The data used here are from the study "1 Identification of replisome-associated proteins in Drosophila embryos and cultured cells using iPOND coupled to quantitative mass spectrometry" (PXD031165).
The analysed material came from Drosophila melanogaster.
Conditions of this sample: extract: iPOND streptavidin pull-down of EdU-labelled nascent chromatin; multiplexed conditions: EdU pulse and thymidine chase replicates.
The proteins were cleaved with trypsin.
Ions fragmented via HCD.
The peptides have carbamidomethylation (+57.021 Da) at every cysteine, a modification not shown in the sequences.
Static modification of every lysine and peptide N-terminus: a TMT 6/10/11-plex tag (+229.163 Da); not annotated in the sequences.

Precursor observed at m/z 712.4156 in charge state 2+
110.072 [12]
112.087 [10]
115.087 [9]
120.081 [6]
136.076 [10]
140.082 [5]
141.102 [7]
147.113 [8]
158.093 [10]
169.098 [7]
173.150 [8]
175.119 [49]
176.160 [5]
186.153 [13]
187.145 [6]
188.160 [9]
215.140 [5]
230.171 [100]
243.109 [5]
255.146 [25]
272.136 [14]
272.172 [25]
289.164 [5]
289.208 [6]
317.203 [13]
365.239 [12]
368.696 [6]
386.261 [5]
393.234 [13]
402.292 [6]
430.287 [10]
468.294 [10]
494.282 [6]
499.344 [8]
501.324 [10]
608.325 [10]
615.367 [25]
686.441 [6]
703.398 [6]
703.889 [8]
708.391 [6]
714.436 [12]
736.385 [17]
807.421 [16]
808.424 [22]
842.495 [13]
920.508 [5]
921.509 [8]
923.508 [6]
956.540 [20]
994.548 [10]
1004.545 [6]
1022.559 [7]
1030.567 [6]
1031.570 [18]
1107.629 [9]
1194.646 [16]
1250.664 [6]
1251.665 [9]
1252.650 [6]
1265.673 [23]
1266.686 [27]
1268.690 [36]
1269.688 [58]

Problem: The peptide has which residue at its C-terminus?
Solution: It is arginine (R).

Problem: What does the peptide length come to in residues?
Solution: It has 11 residues.

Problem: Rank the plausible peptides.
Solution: SLANVQNPVPR
Estimated probability: 99%

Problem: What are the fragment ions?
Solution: 112.09: R-NH3 immonium, 158.09: y1-NH3, 175.12: y1, 230.17: whole tag, 255.15: y2-NH3, 272.17: y2, 289.21: a1, 317.20: b1, 402.29: a2, 430.29: b2, 468.29: y4, 501.32: b3, 615.37: b4, 686.44: a5, 714.44: b5, 842.50: b6, 923.51: y8, 956.54: b7, 994.55: y9, 1107.63: y10

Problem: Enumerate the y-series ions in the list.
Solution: y1, y2, y4, y8, y9 and y10.

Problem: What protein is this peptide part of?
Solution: histone acetyltransferase (enok, Q9W1A9), residues 1695 to 1705.